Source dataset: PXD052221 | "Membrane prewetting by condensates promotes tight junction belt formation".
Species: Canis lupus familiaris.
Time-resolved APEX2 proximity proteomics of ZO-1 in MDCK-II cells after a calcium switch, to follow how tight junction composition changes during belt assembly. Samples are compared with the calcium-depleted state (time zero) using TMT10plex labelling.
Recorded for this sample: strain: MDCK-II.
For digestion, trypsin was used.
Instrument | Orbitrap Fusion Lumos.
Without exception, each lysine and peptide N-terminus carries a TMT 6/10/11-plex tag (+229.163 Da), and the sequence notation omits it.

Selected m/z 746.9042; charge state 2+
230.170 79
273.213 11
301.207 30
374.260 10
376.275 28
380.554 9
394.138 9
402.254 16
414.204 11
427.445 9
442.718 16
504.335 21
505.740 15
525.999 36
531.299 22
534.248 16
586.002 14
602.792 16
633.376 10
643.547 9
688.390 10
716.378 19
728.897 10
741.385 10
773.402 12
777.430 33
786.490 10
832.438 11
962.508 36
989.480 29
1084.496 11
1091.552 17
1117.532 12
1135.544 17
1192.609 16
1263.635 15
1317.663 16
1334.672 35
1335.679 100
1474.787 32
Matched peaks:
y1 +K 376.28
y2 +Q 504.34
y3 +E 633.38
y5 +GS 777.43
y7 +GQ 962.51
y8 +E 1091.55
y9 +T 1192.61
b1 +A 301.21
b2 +T 402.25
b3 +E 531.30
b5 +GQ 716.38
b6 +G 773.40
b8 +SE 989.48
b9 +Q 1117.53
a1 273.21
a2 374.26
tag ion 230.17
Hits:
1. ATEGQGSEQK: 0.99
PTMs: only the fixed ones; Precursor mass error: +0.2 ppm; Intensity explained: 48%; Backbone bonds with an ion: 8 of 9; Source protein: Antithrombin-III (SERPINC1, P41361); Position in protein: 63-72; Observed mass: 1491.794 Da; Stretches of unproven order: G4-Q5